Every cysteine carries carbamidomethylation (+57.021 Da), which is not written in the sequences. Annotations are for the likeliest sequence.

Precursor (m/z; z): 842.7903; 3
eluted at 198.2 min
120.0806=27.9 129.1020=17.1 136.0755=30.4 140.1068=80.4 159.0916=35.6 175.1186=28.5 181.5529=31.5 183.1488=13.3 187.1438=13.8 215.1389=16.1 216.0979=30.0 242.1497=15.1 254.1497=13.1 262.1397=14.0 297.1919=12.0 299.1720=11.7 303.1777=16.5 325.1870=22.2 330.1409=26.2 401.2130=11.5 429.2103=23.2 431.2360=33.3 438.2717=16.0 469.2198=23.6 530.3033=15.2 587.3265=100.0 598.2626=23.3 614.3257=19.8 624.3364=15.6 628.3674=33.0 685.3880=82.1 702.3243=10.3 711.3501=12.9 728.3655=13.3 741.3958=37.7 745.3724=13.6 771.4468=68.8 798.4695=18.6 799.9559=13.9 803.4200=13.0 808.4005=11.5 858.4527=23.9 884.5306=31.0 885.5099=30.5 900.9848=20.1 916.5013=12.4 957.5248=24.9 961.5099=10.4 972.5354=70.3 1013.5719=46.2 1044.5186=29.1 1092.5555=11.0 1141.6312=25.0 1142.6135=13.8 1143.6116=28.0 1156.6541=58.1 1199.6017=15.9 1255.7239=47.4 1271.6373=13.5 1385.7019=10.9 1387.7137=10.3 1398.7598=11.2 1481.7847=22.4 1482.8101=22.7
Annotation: 129.1020: y1-H2O; 216.0979: b2; 254.1497: GPV internal; 262.1397: y2; 299.1720: IAN internal; 330.1409: b3; 401.2130: a4; 429.2103: b4; 628.3674: y6; 685.3880: y7; 702.3243: b7; 798.4695: y8; 885.5099: y9; 972.5354: y10; 1044.5186: b11; 1156.6541: y11; 1255.7239: y12; 1271.6373: b13
Sequence: SQNVMAAASIANIVK[Propionyl]SSLGPVGLDK
Confidence: 90%
Close rivals: nothing close
Modifications: propionylation on K15
Calculated monoisotopic mass: 2525.3523 Da
Share of listed intensity explained: 33%
Bonds covered: 13 of 24
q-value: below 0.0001
Species: Homo sapiens
Residues whose order the peaks leave open: S1-Q2, M5-A7, A8-A11, N12-I13, P20-L23, D24-K25

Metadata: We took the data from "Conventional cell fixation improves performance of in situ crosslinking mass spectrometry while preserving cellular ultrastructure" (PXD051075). Species listed for the study: Escherichia coli and Homo sapiens. Conditions of this sample: strain: A549; material: cells; treatment: 4% formaldehyde fixation; dose: 1 mM labeling reagent; time: 30 min labeling; medium: Ham's F-12K with 10% FBS. The proteins underwent trypsin digestion. MS2 spectra: HCD, acquired on Orbitrap Eclipse.